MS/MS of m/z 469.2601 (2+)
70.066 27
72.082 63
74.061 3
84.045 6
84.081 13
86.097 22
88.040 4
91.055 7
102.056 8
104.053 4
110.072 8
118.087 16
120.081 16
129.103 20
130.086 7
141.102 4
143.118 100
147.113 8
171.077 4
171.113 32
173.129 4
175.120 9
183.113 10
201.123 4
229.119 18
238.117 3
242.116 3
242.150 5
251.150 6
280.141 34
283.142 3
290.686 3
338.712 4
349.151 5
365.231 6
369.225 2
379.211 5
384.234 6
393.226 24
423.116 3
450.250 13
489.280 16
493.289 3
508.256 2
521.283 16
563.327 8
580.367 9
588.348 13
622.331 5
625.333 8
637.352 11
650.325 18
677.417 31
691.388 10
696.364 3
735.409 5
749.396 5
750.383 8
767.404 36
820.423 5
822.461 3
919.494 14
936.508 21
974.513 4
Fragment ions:
mz,ion
118.087,y1 +V
625.333,y5
696.364,y6 +A
767.404,y7 +A
171.113,b2 +AV
242.150,b3 +A
450.250,b5 +AH
563.327,b6 +I
691.388,b7 +Q
820.423,b8 +E
229.119,y2-18
749.396,y7-18
750.383,y7-17
143.118,a2
251.150,HI internal
280.141,AAH internal
379.211,HIQ internal
393.226,AAHI internal
72.082,imm. V
84.045,imm. E-18
86.097,imm. L/I
102.056,imm. E
110.072,imm. H
Leading candidate: AVAAHIQEV, probability 99%
Chemical formula: C41H68N12O13
Bonds covered: 7 of 8
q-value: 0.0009
Protein: Girdin (CCDC88A, Q3V6T2)
Position in protein: 155-163
Protein's organism: Homo sapiens
Order not shown by the fragments: A1-V2

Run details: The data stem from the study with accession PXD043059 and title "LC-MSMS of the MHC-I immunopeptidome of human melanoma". Sample from Homo sapiens. The peptides were not produced by a protease digestion step. Mass spectrometer: orbitrap.